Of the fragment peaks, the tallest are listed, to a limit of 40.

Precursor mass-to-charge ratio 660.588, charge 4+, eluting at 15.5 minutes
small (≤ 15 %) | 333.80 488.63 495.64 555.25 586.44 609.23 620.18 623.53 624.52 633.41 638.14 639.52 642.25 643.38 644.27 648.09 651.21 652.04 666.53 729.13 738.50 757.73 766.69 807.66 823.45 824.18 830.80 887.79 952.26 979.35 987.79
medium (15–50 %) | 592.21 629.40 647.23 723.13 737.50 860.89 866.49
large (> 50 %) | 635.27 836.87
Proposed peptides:
1) KHSKPTQANPQGGISNQEAPIHVSN - 99%
Modifications: none; Calculated mass: 2638.3212 Da
Fragment assignments:
| m/z | ion |
|---|---|
| 333.80 | y(6) 2+ |
| 592.21 | b(17) 3+ |
| 635.27 | b(18) 3+ |
| 638.14 | b(12) 2+ |
| 666.53 | y(6) or b(13) 2+ |
| 723.13 | b(14) 2+ |
| 737.50 | y(7) |
| 738.50 | y(7) M+1 |
| 766.69 | b(15) 2+ |
| 807.66 | b(7) or b(23) 3+ |
| 823.45 | b(16) 2+ |
| 836.87 | b(24) 3+ |
| 866.49 | y(8) |
| 887.79 | b(17) 2+ |
| 952.26 | b(18) 2+ |
| 987.79 | b(19) 2+ |

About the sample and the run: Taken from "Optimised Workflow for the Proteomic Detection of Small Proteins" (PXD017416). Taxon: Bacillus subtilis subsp. subtilis str. 168. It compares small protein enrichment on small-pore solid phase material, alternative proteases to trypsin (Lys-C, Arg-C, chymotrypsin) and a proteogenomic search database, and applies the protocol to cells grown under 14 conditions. Sample details: strain: 168 trp+; material: cells (intracellular proteins); extract: Arg-C digest; method: LTQ Orbitrap Elite, CID. The digestion used trypsin. Tandem mass spectra were obtained by CID. Fragment masses are of low resolution, good to about 0.5 m/z.